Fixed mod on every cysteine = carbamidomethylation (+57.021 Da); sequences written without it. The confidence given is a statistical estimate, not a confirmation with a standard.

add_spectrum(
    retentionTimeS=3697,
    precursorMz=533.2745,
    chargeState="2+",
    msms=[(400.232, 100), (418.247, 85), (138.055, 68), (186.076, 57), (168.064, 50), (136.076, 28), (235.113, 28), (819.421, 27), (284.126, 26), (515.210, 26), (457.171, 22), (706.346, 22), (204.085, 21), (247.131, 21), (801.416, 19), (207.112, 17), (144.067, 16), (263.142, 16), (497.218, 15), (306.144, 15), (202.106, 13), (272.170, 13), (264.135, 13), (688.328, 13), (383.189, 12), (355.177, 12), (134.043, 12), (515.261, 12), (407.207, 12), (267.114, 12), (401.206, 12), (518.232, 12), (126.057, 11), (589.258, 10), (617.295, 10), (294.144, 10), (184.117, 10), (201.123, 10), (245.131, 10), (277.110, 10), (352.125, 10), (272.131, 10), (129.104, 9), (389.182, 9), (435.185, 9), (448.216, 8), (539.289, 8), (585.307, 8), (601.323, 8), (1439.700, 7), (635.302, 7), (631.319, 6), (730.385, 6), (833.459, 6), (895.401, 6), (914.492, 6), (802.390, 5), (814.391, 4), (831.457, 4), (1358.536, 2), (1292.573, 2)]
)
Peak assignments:
y_1: 134.043
imm Y: 136.076
a_2: 207.112
y_2: 247.131
b_3: 306.144
b_4: 435.185
b_5-H2O: 518.232
b_6-H2O: 617.295
b_6: 635.302
b_7-H2O: 688.328
b_7: 706.346
b_8-H2O: 801.416
b_8: 819.421
y_8: 831.457
b_9-H2O: 914.492
Rank 1: AYAETVALLD
Estimated confidence: 99%
Molecular formula: C48H76N10O17
Mass error: -4.3 ppm
Cleavages seen: 7 of 9
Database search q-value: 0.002

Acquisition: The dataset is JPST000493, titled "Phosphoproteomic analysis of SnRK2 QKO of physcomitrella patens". The study looks for phosphoproteins that act downstream of SnRK2 protein kinases in abscisic acid (ABA) signalling in the moss Physcomitrella patens. Phosphoproteomes of a SnRK2 quadruple knockout mutant were measured by label-free LC-MS/MS, presumably alongside wild type. Sample conditions: organism: Physcomitrella patens. Digested with trypsin. The data come from TripleTOF 5600.